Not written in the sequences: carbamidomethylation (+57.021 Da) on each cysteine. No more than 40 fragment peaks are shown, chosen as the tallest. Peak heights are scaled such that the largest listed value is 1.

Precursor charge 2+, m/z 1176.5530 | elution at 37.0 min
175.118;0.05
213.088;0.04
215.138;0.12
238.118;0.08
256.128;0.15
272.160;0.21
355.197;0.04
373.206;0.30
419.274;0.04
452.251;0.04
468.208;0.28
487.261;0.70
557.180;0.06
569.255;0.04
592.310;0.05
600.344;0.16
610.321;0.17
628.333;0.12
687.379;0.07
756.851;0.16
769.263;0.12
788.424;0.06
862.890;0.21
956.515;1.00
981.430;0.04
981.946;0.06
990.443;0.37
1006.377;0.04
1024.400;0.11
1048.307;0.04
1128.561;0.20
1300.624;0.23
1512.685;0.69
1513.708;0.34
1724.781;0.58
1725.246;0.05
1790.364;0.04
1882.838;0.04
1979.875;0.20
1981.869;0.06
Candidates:
1. SALTPSAPDPDGDGDPATSLPSQR	99%
Modified residues: none
Mass error: +1.6 ppm
Bonds covered: 13 of 23
Ions assigned: 175.12 y1, 487.26 y4, 600.34 y5, 687.38 y6, 788.42 y7, 956.52 y9, 1128.56 y11, 1300.62 y13, 1512.69 y15, 756.85 y15^2, 1724.78 y17, 862.89 y17^2, 1882.84 y19, 1979.88 y20, 990.44 y20^2, 272.16 b3, 373.21 b4, 628.33 b7, 981.43 y20-18^2, 981.95 y20-17^2, 355.20 b4-18, 452.25 b5-18, 610.32 b7-18, 213.09 int. PD, 215.14 int. LT, 238.12 int. PSA-18, 256.13 int. PSA, 468.21 int. PSAPD, 557.18 int. PDGDGD

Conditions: Source organism: Toxoplasma gondii GT1. The protein sample was treated with trypsin for digestion. Data acquired on Q Exactive Plus.